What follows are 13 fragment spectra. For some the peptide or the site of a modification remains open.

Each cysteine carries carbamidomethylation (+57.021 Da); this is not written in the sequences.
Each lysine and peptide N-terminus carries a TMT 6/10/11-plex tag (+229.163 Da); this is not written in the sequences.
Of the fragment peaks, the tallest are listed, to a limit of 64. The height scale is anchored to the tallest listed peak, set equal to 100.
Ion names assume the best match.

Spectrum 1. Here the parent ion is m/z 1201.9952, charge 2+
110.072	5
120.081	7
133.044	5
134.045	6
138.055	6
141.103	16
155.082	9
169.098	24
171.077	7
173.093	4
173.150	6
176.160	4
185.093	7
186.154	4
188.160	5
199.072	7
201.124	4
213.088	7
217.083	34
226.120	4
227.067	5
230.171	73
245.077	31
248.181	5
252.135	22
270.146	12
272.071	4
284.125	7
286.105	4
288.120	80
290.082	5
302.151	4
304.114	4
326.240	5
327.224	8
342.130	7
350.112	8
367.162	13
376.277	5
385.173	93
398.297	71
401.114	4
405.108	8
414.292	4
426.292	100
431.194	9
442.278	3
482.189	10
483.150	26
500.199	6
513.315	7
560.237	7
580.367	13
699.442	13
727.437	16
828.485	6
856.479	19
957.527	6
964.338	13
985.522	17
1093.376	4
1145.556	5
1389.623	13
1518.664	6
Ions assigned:
134.045	y1 +D
483.150	y4 +PAT(+79.97)
327.224	b1 +P
426.292	b2 +V
580.367	b4 +PG
727.437	b5 +F
856.479	b6 +E
985.522	b7 +E
1145.556	b8 +C
1389.623	b10 +ED
1518.664	b11 +E
217.083	y2-H3PO4
288.120	y3-H3PO4
385.173	y4-H3PO4
500.199	y5-H3PO4
398.297	a2
699.442	a5
828.485	a6
957.527	a7
141.103	PA-CO internal
155.082	PG internal
169.098	PA internal
185.093	DP-CO internal
201.124	VT internal
213.088	DP internal
227.067	ED-H2O internal
245.077	ED internal
272.071	EC-H2O internal
284.125	DPA internal
286.105	TSD-H2O internal
290.082	EC internal
302.151	PGF internal
304.114	TSD internal
350.112	PAT(+79.97) internal
405.108	CED internal
431.194	PGFE internal
560.237	PGFEE internal
120.081	immonium F
133.044	immonium C(cam)
230.171	whole tag
Peptide: PVPGFEECEDEVTSDPAT(+79.97)D
Confidence: 98%
Other candidates: none in contention
Molecular formula: C95[13C]4H149N21[15N]O43PS; Intensity explained: 83%

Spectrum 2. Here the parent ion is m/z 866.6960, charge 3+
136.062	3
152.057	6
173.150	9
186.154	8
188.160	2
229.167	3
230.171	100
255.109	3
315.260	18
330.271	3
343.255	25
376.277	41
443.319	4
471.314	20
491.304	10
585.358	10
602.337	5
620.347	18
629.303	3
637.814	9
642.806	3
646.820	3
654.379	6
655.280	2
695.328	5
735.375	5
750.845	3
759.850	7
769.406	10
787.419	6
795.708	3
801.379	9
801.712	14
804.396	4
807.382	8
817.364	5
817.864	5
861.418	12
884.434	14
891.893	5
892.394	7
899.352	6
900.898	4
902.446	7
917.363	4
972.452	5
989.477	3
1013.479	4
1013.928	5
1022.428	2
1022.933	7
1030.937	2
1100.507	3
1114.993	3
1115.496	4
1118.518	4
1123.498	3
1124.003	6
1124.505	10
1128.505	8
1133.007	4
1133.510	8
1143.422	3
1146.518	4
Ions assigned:
376.277	y1 +K
491.304	y2 +D
620.347	y3 +E
735.375	y4 +D
343.255	b1 +L
471.314	b2 +Q
585.358	b3 +N
602.337	y3-H2O
804.396	y5-H3PO4
861.418	y6-H3PO4
989.477	y7-H3PO4
1118.518	y8-H3PO4
637.814	y9-H3PO4²⁺
695.328	y10-H3PO4²⁺
759.850	y11-H3PO4²⁺
817.364	y12-H3PO4²⁺
654.379	b4-H3PO4
769.406	b5-H3PO4
884.434	b6-H3PO4
1013.479	b7-H3PO4
1128.505	b8-H3PO4
642.806	b9-H3PO4²⁺
315.260	a1
443.319	a2
230.171	whole tag
817.864	y12-H3PO4²⁺ 13C
Peptide: LQNS(+79.97)DDEDREQGS(+79.97)DEDK
Confidence: 99%
Other candidates: none in contention
Molecular formula: C91[13C]8H160N26[15N]2O49P2; Intensity explained: 65%

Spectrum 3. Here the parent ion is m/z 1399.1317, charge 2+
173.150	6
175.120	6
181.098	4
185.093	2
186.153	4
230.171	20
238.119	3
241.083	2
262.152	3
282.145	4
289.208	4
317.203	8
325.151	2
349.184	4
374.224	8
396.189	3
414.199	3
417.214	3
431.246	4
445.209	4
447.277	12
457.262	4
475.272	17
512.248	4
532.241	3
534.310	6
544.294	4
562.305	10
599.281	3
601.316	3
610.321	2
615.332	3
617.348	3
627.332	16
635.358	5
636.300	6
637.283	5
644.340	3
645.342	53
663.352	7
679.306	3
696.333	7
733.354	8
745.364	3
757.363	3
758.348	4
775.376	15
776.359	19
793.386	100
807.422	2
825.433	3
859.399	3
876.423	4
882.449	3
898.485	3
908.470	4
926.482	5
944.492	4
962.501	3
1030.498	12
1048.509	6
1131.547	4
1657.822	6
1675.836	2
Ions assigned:
175.120	y1 +R
262.152	y2 +S
349.184	y3 +S
512.248	y4 +Y
599.281	y5 +S
696.333	y6 +P
793.386	y7 +P
317.203	b1 +S
374.224	b2 +G
475.272	b3 +T
562.305	b4 +S
663.352	b5 +T
679.306	y6-NH3
775.376	y7-H2O
776.359	y7-NH3
876.423	y8-H3PO4
1030.498	y10-H3PO4
1131.547	y11-H3PO4
1657.822	y17-H3PO4
457.262	b3-H2O
544.294	b4-H2O
645.342	b5-H2O
944.492	b8-H3PO4
289.208	a1
447.277	a3
534.310	a4
635.358	a5
185.093	PS internal
282.145	PPS internal
414.199	PGSTA internal
445.209	PPSY internal
532.241	PPSYS internal
230.171	whole tag
Peptide: SGTSTPTT(+79.97)PGSTAITPGT(+79.97)PPSYSSR
Confidence: 30%
Other candidates: SGTSTPTTPGS(+79.97)TAITPGT(+79.97)PPSYSSR (15%); SGTSTPTTPGST(+79.97)AITPGT(+79.97)PPSYSSR (15%); SGTSTPT(+79.97)TPGSTAITPGT(+79.97)PPSYSSR (10%)
Localization is not certain.

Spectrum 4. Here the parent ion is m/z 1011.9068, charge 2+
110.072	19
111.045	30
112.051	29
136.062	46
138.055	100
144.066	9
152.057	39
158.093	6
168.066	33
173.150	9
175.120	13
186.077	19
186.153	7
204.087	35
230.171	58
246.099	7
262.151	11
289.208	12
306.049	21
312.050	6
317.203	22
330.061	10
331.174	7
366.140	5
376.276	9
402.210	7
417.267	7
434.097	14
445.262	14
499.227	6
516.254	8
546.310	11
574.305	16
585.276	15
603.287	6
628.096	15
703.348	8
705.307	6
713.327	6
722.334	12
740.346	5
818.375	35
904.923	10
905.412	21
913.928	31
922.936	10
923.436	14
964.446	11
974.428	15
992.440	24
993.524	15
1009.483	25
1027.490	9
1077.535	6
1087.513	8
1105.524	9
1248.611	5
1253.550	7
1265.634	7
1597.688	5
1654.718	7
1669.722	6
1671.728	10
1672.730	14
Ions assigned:
175.120	y1 +R
262.151	y2 +S
317.203	b1 +S
445.262	b2 +Q
574.305	b3 +E
703.348	b4 +E
818.375	b5 +D
905.412	b6 +S
158.093	y1-NH3
331.174	y3-H3PO4
402.210	y4-H3PO4
516.254	y5-H3PO4
603.287	y6-H3PO4
740.346	y7-H3PO4
974.428	b7-H3PO4
1087.513	b8-H3PO4
713.327	b11-H3PO4²⁺
289.208	a1
417.267	a2
546.310	a3
110.072	immonium H
230.171	whole tag
Peptide: SQEEDSS(+79.97)LHSNAS(+79.97)SR
Confidence: 60%
Other candidates: SQEEDSSLHS(+79.97)NAS(+79.97)SR (20%); SQEEDSS(+79.97)LHSNASS(+79.97)R (10%)
Localization is not certain.

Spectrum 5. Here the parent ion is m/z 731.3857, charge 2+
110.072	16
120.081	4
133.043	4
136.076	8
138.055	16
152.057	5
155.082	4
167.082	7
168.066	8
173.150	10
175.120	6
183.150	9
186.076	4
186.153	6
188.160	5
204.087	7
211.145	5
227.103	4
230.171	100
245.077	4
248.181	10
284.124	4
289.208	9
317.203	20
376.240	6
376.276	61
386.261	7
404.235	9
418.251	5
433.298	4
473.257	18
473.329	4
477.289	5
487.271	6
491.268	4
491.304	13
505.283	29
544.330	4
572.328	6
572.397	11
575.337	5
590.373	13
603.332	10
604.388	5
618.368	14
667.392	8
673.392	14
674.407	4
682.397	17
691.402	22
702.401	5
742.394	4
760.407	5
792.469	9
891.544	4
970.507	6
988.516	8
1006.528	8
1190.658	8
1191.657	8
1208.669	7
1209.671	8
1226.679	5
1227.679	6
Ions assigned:
376.276	y1 +K
491.304	y2 +D
604.388	y3 +I
792.469	y5 +TS
891.544	y6 +V
317.203	b1 +S
404.235	b2 +S
473.257	b3-H3PO4
572.328	b4-H3PO4
760.407	b6-H3PO4
988.516	b8-H3PO4
289.208	a1
376.240	a2
682.397	precursor-H3PO4²⁺
230.171	whole tag
Peptide: SSS(+79.97)VTSIDK
Confidence: 90%
Other candidates: none in contention
Molecular formula: C53[13C]8H107N12[15N]2O24P; Intensity explained: 43%

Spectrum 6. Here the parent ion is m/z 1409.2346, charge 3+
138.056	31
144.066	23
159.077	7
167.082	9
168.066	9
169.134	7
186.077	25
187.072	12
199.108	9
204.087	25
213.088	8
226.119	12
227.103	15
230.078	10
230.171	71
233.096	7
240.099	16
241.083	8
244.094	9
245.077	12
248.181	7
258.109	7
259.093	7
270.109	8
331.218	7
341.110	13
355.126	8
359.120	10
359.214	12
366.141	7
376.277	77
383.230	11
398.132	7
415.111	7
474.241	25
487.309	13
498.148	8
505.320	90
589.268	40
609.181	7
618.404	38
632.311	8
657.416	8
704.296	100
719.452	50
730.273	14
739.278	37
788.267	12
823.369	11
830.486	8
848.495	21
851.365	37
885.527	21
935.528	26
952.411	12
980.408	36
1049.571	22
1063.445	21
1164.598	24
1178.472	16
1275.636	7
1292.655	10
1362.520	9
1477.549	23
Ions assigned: none made
Peptide: not identified

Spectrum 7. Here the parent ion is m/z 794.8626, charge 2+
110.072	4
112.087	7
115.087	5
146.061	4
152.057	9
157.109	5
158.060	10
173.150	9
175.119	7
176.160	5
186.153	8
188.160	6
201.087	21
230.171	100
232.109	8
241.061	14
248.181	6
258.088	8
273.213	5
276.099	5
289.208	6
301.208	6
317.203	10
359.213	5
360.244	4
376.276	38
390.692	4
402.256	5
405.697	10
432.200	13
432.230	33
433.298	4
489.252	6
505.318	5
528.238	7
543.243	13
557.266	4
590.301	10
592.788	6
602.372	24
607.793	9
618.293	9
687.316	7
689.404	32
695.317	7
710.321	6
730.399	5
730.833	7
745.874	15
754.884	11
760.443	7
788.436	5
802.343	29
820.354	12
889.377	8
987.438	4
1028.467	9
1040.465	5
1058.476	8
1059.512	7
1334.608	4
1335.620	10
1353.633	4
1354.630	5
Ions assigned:
376.276	y1 +K
505.318	y2 +E
602.372	y3 +P
689.404	y4 +S
317.203	b1 +S
432.230	b2 +D
489.252	b3 +G
618.293	b4 +E
1059.512	y8-H3PO4
687.316	b5-H3PO4
802.343	b6-H3PO4
889.377	b7-H3PO4
289.208	a1
590.301	a4
745.874	precursor-H3PO4²⁺
230.171	whole tag
Peptide: SDGES(+79.97)DSPEK
Confidence: 90%
Other candidates: SDGESDS(+79.97)PEK (10%)
Localization is not certain.
Molecular formula: C56[13C]8H104N13[15N]2O29P; Intensity explained: 49%

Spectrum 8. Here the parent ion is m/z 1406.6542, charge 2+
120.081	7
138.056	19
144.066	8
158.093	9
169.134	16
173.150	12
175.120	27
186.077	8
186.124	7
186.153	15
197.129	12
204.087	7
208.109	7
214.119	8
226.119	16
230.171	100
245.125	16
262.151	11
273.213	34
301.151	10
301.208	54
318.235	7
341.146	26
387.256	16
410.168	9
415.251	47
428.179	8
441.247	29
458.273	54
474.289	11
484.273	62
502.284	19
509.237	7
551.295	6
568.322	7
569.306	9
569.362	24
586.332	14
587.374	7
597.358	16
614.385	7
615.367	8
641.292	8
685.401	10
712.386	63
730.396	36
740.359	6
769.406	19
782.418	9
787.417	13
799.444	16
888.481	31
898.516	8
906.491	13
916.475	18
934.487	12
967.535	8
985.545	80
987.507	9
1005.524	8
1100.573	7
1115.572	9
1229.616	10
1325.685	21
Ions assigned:
175.120	y1 +R
262.151	y2 +S
458.273	y4 +PV
586.332	y5 +Q
685.401	y6 +V
799.444	y7 +N
898.516	y8 +V
985.545	y9 +S
1100.573	y10 +D
1325.685	y12 +PQ
301.208	b1 +A
415.251	b2 +N
158.093	y1-NH3
245.125	y2-NH3
441.247	y4-NH3
568.322	y5-H2O
569.306	y5-NH3
782.418	y7-NH3
967.535	y9-H2O
484.273	b3-H3PO4
597.358	b4-H3PO4
712.386	b5-H3PO4
769.406	b6-H3PO4
916.475	b7-H3PO4
987.507	b8-H3PO4
1115.572	b9-H3PO4
1229.616	b10-H3PO4
273.213	a1
387.256	a2
169.134	PV-CO internal
186.124	VN-CO internal
197.129	PV internal
214.119	VN internal
226.119	PQ internal
301.151	SVN internal
341.146	PQD internal
428.179	PQDS internal
641.292	PQDSVN internal
120.081	immonium F
230.171	whole tag
Peptide: ANS(+79.97)LDGFAQNCPQDSVNVQPVSR
Confidence: 98%
Other candidates: none in contention
Molecular formula: C111[13C]4H184N34[15N]O43PS; Intensity explained: 75%

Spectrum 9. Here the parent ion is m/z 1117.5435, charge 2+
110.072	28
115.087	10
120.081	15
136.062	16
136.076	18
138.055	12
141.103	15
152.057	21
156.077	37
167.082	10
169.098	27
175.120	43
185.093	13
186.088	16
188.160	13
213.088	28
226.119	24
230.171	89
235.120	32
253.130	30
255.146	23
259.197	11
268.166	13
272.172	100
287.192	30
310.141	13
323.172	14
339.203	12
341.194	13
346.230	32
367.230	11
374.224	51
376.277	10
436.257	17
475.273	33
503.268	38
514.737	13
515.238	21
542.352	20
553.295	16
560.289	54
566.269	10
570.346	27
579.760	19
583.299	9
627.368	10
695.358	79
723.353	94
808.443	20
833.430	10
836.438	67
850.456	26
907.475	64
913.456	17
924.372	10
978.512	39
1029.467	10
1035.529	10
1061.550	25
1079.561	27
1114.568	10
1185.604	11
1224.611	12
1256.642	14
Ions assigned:
175.120	y1 +R
272.172	y2 +P
287.192	b1 +G
374.224	b2 +S
503.268	b3 +E
560.289	b4 +G
723.353	b5 +Y
836.438	b6 +L
907.475	b7 +A
978.512	b8 +A
1079.561	b9 +T
255.146	y2-NH3
341.194	y3-H3PO4
1061.550	b9-H2O
1224.611	b10-H2O
259.197	a1
346.230	a2
475.273	a3
695.358	a5
808.443	a6
141.103	PA-CO internal
169.098	PA internal
186.088	GQ internal
268.166	PAV internal
136.076	immonium Y
230.171	whole tag
Peptide: GSEGYLAATYPAVGQTS(+79.97)PR
Confidence: 98%
Other candidates: none in contention
Molecular formula: C92[13C]4H150N24[15N]O34P; Intensity explained: 62%

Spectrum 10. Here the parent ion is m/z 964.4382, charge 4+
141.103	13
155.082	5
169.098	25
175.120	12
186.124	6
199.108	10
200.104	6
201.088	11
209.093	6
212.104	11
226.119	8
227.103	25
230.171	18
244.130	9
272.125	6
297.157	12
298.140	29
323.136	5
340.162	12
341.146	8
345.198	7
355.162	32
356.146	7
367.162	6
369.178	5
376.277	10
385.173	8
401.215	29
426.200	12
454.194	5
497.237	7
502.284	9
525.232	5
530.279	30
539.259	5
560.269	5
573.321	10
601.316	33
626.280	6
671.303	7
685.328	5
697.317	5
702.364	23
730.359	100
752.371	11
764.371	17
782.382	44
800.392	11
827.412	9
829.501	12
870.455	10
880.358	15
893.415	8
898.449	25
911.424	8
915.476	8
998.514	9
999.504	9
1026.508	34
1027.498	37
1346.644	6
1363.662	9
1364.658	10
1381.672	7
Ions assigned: none made
Peptide: none found

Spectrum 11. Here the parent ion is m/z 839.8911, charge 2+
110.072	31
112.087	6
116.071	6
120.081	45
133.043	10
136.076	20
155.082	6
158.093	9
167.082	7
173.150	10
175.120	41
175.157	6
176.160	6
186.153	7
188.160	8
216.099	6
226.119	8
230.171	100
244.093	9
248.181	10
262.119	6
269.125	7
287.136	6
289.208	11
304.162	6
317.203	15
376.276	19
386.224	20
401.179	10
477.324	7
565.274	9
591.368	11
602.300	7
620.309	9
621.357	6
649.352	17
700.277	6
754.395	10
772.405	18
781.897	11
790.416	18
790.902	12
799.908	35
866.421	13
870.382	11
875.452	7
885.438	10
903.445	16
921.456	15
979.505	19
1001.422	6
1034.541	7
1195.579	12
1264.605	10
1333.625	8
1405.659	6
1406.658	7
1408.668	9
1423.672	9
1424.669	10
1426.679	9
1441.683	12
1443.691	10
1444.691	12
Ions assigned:
175.120	y1 +R
304.162	y2 +E
565.274	y4 +FN
866.421	y7 +GMI
979.505	y8 +L
1195.579	y10 +SE
317.203	b1 +S
700.277	b4 +S(+79.97)SE
870.382	b6 +LG
1001.422	b7 +M
158.093	y1-NH3
287.136	y2-NH3
401.179	y3-NH3
1264.605	y11-H3PO4
386.224	b2-H3PO4
602.300	b4-H3PO4
772.405	b6-H3PO4
903.445	b7-H3PO4
289.208	a1
790.902	precursor-H3PO4²⁺
112.087	immonium R-NH3
120.081	immonium F
230.171	whole tag
Peptide: SS(+79.97)SELGMIFNER
Confidence: 98%
Other candidates: none in contention
Molecular formula: C65[13C]4H113N17[15N]O26PS; Intensity explained: 48%

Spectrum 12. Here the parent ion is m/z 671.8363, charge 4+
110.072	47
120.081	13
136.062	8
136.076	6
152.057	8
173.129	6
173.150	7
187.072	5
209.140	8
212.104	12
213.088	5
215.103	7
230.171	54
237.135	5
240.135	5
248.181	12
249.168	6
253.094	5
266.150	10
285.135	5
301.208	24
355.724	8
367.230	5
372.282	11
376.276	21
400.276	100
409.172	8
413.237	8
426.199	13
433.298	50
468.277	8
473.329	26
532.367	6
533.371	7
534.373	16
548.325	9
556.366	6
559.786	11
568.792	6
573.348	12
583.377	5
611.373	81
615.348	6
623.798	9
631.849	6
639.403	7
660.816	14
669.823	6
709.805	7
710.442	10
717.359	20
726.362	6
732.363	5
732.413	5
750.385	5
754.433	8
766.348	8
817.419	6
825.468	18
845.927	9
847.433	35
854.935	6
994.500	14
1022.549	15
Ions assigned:
376.276	y1 +K
433.298	y2 +G
548.325	y3 +D
750.385	y5 +SD
709.805	y10²⁺
766.348	y11²⁺ +I
301.208	b1 +A
400.276	b2 +V
611.373	b4 +PN
710.442	b5 +V
825.468	b6 +D
266.150	y3-NH3²⁺
559.786	y8-H3PO4²⁺
660.816	y10-H3PO4²⁺
717.359	y11-H3PO4²⁺
817.419	y13-H3PO4²⁺
845.927	y14-H3PO4²⁺
1022.549	b9-H2O
372.282	a2
583.377	a4
187.072	DA internal
212.104	PN internal
215.103	VD internal
426.199	PNVD internal
230.171	whole tag
Peptide: AVPNVDAGSIISDT(+79.97)ERSDDGK
Confidence: 50%
Other candidates: AVPNVDAGSIISDTERS(+79.97)DDGK (25%); AVPNVDAGSIIS(+79.97)DTERSDDGK (10%); AVPNVDAGS(+79.97)IISDTERSDDGK (5%)
Localization is not certain.

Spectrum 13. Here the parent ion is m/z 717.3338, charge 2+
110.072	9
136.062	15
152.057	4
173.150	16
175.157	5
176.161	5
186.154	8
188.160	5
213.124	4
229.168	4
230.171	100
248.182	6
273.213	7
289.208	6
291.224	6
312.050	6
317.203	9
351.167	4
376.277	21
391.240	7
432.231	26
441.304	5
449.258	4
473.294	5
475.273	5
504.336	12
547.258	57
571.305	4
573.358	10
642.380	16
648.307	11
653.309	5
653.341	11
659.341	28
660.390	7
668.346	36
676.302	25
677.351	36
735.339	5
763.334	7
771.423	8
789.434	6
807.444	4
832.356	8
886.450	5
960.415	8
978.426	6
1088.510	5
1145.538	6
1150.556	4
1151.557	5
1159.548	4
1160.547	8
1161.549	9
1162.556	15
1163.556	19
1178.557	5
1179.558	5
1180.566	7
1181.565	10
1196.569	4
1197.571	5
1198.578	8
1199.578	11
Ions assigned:
376.277	y1 +K
504.336	y2 +Q
317.203	b1 +S
432.231	b2 +D
547.258	b3 +D
676.302	b4 +E
763.334	b5 +S
573.358	y3-H3PO4
660.390	y4-H3PO4
789.434	y5-H3PO4
832.356	b6-H3PO4
960.415	b7-H3PO4
289.208	a1
648.307	a4
735.339	a5
668.346	precursor-H3PO4²⁺
230.171	whole tag
Peptide: SDDESS(+79.97)QK
Confidence: 98%
Other candidates: none in contention
Molecular formula: C49[13C]8H95N12[15N]2O26P; Intensity explained: 48%

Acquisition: The biological material was derived from Mus musculus. The study examines signaling changes underlying beta-cell dysfunction in obese diabetic db/db mice and their recovery toward a normal phenotype when moved from a hyperglycemic to a euglycemic environment. Pancreatic islets from db/db and wild-type mice were profiled by TMT-based quantitative phosphoproteomics and sialylated N-glycopeptide proteomics.